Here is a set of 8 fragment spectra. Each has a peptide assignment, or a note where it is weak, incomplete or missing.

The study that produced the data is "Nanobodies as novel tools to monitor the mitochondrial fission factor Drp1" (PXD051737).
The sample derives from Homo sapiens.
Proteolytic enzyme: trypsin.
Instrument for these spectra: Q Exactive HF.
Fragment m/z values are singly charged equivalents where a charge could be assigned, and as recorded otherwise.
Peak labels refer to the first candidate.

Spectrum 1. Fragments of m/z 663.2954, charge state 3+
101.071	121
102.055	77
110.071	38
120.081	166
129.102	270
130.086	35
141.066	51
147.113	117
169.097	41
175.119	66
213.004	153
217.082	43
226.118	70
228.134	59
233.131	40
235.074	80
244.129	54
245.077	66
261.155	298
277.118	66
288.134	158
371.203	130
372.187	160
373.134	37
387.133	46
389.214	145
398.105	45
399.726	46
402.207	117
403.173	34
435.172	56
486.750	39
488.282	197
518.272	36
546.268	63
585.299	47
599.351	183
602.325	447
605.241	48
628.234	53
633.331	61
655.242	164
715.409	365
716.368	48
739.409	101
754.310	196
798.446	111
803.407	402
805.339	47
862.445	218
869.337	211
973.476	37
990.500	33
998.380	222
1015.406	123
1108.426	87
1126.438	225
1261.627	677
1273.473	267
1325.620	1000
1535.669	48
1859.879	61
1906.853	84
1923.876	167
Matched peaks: none
Proposed sequence: none found

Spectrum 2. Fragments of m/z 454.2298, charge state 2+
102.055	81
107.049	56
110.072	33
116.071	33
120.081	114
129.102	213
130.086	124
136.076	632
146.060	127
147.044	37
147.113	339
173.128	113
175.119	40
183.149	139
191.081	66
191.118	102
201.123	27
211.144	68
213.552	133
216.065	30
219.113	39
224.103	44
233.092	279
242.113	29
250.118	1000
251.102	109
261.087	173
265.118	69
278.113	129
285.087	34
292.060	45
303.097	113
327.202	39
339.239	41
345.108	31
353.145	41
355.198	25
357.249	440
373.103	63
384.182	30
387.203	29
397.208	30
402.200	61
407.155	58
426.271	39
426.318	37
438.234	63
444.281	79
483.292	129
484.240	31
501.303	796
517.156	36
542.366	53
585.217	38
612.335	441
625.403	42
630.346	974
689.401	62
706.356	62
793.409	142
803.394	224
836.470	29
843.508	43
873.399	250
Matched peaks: none
Proposed sequence: no peptide assigned

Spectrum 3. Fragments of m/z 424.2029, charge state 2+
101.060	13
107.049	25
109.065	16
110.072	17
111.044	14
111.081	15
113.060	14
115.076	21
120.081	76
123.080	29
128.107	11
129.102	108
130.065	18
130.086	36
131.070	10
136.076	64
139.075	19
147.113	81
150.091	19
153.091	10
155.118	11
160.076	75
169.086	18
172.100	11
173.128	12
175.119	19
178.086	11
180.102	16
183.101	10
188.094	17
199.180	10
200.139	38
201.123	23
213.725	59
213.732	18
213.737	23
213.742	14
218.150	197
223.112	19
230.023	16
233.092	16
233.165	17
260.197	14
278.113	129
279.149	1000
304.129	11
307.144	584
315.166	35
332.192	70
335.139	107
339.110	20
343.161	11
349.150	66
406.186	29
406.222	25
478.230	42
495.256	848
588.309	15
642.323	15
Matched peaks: none
Proposed sequence: unassigned

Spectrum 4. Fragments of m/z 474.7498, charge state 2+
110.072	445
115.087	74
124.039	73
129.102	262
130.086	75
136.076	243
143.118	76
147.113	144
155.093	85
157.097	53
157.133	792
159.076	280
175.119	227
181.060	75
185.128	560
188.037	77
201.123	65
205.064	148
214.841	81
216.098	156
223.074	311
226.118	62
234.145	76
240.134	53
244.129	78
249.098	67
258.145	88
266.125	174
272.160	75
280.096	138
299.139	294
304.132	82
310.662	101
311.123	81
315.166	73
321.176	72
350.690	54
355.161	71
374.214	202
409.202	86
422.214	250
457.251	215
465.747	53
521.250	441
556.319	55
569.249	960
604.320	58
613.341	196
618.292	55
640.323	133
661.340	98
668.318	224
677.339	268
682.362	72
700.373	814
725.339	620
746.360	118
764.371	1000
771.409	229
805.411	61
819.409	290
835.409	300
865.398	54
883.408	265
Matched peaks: none
Proposed sequence: unidentified

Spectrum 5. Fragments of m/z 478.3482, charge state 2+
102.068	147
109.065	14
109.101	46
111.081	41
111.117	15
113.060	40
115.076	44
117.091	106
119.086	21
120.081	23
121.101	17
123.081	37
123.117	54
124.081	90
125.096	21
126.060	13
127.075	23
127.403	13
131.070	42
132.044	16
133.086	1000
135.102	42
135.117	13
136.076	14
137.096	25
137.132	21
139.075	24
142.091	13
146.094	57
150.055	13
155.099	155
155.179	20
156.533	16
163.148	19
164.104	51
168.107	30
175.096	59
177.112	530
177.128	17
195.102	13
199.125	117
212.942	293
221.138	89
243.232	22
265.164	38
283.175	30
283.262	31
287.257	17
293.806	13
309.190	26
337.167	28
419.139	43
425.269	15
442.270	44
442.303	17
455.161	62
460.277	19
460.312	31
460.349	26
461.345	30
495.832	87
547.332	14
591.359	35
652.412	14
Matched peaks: none
Proposed sequence: unassigned

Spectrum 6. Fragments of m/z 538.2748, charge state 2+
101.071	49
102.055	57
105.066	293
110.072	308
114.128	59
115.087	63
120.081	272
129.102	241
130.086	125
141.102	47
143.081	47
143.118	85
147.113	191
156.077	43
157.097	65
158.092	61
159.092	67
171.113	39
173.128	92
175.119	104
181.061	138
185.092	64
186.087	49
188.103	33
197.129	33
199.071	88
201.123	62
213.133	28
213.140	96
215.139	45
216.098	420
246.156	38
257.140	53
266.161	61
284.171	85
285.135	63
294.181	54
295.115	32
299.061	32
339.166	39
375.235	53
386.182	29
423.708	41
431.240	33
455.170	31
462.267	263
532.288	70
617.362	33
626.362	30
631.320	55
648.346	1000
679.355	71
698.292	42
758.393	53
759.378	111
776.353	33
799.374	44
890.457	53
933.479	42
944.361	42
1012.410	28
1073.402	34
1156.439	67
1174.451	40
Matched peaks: none
Proposed sequence: no peptide assigned

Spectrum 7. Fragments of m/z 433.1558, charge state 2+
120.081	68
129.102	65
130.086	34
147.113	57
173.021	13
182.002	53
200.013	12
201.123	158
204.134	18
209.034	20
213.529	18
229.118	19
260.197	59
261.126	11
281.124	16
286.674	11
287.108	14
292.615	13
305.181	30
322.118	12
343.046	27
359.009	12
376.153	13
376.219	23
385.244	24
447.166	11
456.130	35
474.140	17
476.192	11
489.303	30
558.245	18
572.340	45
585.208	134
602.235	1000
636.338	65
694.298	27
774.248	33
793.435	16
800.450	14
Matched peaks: none
Proposed sequence: no peptide assigned

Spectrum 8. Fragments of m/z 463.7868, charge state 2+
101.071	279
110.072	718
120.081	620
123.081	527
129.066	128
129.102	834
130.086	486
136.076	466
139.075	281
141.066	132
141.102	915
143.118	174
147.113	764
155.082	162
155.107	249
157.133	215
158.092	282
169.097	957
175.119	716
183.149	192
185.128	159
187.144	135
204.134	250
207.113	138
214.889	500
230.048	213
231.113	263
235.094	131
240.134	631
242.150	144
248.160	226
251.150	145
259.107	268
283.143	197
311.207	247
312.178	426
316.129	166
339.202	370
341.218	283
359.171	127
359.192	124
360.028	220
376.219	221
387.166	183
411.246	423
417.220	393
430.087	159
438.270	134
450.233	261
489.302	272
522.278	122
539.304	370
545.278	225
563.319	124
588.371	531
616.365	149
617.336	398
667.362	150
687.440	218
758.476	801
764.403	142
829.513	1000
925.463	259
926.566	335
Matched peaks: none
Proposed sequence: no peptide assigned